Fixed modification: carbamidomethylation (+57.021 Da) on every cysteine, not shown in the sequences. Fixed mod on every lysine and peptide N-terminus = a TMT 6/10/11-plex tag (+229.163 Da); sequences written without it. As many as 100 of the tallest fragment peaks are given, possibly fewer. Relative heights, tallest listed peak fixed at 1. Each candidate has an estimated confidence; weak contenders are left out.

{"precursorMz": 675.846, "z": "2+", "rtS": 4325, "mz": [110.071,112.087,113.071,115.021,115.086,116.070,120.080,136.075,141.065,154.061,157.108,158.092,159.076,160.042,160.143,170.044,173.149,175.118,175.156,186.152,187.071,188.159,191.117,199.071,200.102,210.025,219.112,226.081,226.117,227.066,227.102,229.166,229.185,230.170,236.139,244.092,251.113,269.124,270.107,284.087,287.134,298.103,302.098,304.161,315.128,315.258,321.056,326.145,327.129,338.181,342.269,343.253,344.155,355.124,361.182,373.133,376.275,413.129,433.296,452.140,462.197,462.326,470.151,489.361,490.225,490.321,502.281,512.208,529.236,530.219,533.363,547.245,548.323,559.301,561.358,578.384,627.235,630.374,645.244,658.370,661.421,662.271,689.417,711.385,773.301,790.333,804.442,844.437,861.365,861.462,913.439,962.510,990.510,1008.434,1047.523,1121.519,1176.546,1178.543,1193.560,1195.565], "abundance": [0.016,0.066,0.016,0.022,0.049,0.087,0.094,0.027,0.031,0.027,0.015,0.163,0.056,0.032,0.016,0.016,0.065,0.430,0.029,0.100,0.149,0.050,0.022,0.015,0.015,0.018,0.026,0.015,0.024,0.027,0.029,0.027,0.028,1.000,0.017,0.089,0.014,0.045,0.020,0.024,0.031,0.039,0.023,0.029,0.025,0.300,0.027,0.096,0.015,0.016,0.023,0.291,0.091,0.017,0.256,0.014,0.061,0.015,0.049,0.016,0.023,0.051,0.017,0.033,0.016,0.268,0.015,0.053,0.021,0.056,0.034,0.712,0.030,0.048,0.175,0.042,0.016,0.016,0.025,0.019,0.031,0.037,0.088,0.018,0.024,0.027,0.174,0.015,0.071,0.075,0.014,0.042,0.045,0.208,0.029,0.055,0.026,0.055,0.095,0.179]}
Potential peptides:
1. IFAQDGEGQ[Deamidated]R	confident, 99%
Modified residues: deamidation on Q9; Monoisotopic mass: 1349.6778 Da; Share of listed intensity explained: 74%; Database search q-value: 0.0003; Protein match: Filamin-B (FLNB, O75369); Residues: 682-691; Taxon: Homo sapiens; Order taken from the database: none
Explained peaks: 175.118 = y1 | 304.161 = y2 | 361.182 = y3 | 490.225 = y4 | 547.245 = y5 | 662.271 = y6 | 790.333 = y7 | 861.365 = y8 | 1008.434 = y9 | 343.253 = b1 | 490.321 = b2 | 561.358 = b3 | 689.417 = b4 | 804.442 = b5 | 861.462 = b6 | 990.510 = b7 | 1047.523 = b8 | 157.108 = y1-H2O | 158.092 = y1-NH3 | 287.134 = y2-NH3 | 344.155 = y3-NH3 | 529.236 = y5-H2O | 530.219 = y5-NH3 | 645.244 = y6-NH3 | 773.301 = y7-NH3 | 844.437 = b6-NH3 | 315.258 = a1 | 462.326 = a2 | 533.363 = a3 | 661.421 = a4 | 962.510 = a7 | 159.076 = int. GE-CO | 187.071 = int. GE | 191.117 = int. FA-CO | 200.102 = int. AQ | 219.112 = int. FA | 244.092 = int. QD | 284.087 = int. DGE-H2O | 302.098 = int. DGE | 315.128 = int. AQD | 373.133 = int. GEGQ[Deamidated] | 462.197 = int. FAQD | 112.087 = imm(R-NH3) | 120.080 = imm(F) | 230.170 = whole tag

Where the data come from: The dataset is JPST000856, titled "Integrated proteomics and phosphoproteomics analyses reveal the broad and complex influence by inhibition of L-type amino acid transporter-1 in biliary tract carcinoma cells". The analysed material came from Homo sapiens. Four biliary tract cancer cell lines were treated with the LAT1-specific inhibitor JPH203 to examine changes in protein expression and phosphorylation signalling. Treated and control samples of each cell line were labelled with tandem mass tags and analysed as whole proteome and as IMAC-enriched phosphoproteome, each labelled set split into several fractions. Cleaved with trypsin. Instrument = Q Exactive.